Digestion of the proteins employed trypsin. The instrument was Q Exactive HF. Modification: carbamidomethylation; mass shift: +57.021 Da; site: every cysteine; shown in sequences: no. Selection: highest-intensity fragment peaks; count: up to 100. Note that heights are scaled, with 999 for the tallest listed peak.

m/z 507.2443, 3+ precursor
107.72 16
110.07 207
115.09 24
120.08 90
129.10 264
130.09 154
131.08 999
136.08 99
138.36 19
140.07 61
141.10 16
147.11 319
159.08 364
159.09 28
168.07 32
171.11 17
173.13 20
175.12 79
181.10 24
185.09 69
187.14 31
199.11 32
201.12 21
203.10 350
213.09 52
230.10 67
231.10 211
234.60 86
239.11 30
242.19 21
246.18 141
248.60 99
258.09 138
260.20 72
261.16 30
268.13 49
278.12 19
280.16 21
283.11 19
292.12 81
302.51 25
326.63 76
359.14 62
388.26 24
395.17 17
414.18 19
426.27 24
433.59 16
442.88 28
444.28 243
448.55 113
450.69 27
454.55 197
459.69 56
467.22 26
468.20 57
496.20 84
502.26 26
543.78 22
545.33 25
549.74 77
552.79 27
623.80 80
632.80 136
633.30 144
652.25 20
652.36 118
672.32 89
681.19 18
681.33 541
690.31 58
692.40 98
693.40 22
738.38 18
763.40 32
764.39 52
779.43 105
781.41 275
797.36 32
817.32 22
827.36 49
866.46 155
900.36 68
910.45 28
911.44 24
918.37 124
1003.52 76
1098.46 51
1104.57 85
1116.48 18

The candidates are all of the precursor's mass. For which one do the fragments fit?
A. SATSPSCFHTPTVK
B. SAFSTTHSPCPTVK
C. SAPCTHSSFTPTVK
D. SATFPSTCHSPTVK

SAPCTHSSFTPTVK, candidate C. Matches among the b and y ions: 6 for A, 5 for B, 14 for C and 5 for D.

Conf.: high
Matched peaks:
imm(H): 110.07
imm(F): 120.08
y1-H2O: 129.10
y1-NH3: 130.09
a2: 131.08
y1: 147.11
b2: 159.08
int. TP-CO: 171.11
int. TV-CO: 173.13
int. TP-H2O: 181.10
int. TP: 199.11
int. TV: 201.12
int. PC-CO: 230.10
int. TH: 239.11
y2: 246.18
int. PC: 258.09
int. PCT: 359.14
y4-H2O: 426.27
y4: 444.28
y12³⁺: 454.55
int. PCTH: 496.20
y9²⁺: 502.26
y10-H2O²⁺: 543.78
y5: 545.33
y10²⁺: 552.79
y11-H2O²⁺: 623.80
y11²⁺: 632.80
y11²⁺ 13C: 633.30
y12-H2O²⁺: 672.32
y12²⁺: 681.33
y6: 692.40
y7: 779.43
y8: 866.46
y9: 1003.52
y10: 1104.57